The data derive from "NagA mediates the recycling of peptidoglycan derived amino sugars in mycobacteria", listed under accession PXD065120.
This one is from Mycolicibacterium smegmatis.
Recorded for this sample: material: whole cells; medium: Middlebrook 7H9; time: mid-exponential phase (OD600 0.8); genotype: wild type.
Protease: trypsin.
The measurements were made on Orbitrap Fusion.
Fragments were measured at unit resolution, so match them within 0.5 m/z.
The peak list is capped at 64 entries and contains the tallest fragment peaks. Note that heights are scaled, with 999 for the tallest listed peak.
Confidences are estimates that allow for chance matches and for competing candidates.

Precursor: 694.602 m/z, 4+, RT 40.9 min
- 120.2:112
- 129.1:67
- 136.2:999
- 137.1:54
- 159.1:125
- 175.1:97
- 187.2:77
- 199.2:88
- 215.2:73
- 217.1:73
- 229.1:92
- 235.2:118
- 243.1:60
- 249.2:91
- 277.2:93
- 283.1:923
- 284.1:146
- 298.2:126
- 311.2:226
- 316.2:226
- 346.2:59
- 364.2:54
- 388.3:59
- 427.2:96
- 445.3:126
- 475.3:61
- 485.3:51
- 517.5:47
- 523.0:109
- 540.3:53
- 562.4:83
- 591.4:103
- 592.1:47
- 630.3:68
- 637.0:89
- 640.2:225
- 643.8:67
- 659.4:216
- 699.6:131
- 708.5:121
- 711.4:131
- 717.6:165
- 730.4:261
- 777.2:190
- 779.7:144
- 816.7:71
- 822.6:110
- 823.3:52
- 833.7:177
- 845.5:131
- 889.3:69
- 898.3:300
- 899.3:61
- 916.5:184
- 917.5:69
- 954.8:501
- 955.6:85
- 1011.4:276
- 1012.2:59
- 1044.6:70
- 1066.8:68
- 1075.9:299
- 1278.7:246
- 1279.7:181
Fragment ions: 175.1 -> y1+, 159.1 -> y3++, 475.3 -> y5+, 562.4 -> y6+, 659.4 -> y7+, 730.4 -> y8+, 845.5 -> y9+, 916.5 -> y10+, 1044.6 -> y11+, 523.0 -> y11++, 591.4 -> y12++, 1278.7 -> y13+, 640.2 -> y13++, 427.2 -> y13+++, 708.5 -> y14++, 777.2 -> y15++, 833.7 -> y16++, 898.3 -> y17++, 954.8 -> y18++, 637.0 -> y18+++, 1011.4 -> y19++, 1075.9 -> y20++, 717.6 -> y20+++, 779.7 -> y22+++, 822.6 -> y23+++, 311.2 -> b2+, 699.6 -> y14-H2O++, 1066.8 -> y20-H2O++, 283.1 -> a2+, 120.2 -> imm F, 136.2 -> imm Y, 917.5 -> y10+ 13C, 1279.7 -> y13+ 13C
Proposed peptide: YFESVEIIELHHPHKADAPSGTAAR - 99%
Modifications: none | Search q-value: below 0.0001 | Taxon: Mycolicibacterium smegmatis | Stretches of unproven order: Y1-F2, S4-V5, G21-T22